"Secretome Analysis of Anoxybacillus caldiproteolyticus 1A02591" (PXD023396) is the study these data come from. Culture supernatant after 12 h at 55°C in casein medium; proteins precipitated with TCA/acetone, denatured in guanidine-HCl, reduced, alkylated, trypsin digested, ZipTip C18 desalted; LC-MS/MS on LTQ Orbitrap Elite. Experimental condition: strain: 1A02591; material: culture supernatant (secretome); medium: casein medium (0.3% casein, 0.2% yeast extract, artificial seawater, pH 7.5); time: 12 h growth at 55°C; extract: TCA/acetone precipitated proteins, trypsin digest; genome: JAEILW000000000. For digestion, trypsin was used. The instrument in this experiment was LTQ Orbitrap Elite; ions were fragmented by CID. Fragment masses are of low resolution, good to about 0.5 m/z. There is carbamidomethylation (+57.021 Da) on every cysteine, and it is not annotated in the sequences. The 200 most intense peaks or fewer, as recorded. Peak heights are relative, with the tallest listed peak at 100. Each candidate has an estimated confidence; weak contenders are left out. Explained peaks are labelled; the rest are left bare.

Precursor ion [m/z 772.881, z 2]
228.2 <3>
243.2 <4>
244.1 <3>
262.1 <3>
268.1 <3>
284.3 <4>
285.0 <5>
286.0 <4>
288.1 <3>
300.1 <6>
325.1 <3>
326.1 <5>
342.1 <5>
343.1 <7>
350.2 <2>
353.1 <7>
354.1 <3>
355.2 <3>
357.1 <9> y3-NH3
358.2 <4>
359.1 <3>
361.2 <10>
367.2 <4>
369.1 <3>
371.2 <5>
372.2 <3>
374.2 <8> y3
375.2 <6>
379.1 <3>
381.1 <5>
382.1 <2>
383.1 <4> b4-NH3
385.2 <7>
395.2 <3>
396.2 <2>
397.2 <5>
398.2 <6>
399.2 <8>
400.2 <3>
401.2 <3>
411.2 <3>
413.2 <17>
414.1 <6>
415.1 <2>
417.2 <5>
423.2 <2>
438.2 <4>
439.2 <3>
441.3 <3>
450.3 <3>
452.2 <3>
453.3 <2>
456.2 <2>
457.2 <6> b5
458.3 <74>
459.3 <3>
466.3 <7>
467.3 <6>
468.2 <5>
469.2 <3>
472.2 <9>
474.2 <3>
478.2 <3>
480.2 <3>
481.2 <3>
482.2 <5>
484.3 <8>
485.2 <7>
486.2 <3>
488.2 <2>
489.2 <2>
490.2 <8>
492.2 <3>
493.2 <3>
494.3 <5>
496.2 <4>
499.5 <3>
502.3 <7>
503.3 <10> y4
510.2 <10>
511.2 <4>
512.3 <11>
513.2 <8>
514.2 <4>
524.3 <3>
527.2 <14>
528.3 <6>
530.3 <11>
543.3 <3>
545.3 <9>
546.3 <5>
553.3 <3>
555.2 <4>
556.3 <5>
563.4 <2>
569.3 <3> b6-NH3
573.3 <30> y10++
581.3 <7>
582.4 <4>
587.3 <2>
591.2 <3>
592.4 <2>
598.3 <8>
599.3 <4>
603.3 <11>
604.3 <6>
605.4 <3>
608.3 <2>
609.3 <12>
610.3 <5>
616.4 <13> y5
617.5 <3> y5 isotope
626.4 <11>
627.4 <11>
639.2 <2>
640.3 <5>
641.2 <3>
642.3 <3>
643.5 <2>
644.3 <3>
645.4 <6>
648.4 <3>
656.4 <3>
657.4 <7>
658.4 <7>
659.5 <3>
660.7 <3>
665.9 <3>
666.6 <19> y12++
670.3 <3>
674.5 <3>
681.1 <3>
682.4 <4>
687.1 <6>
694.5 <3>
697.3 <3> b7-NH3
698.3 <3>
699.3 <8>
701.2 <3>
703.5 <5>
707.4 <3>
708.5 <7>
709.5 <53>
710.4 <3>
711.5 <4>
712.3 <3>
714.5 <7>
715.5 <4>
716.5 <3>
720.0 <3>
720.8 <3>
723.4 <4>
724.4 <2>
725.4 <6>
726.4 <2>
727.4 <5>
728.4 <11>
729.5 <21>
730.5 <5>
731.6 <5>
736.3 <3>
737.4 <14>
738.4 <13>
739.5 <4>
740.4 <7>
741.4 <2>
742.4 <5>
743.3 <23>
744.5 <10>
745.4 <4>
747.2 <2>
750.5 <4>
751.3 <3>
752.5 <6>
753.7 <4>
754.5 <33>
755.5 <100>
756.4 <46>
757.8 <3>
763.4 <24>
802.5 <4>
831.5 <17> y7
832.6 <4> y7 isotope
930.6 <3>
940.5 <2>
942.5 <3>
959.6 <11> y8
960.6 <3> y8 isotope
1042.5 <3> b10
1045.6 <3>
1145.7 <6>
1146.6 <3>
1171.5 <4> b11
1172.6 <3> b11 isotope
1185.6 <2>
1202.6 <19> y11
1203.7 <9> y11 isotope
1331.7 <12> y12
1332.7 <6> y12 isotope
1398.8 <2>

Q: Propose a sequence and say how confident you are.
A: NVEGGEQSQLENLK (confidence 0.99)